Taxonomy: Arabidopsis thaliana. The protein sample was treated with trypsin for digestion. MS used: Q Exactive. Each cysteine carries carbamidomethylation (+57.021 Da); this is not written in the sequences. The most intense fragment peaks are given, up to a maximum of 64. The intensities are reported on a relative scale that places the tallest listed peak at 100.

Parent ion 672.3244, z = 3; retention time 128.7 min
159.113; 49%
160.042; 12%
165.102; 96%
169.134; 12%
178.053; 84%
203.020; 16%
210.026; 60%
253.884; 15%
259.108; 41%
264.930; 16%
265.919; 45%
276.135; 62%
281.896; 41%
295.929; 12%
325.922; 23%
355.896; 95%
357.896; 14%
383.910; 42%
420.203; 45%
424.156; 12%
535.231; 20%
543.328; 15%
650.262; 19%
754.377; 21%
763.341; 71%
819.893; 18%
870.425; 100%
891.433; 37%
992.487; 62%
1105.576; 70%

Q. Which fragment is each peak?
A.
420.203: y4
535.231: y5
650.262: y6
763.341: y7
891.433: y8
992.487: y9
1105.576: y10
754.377: y14 2+
819.893: y15 2+
870.425: y16 2+
276.135: b2
259.108: b2-NH3

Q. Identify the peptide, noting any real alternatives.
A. FQTMSDSIITKIDDMGGR, probability 0.99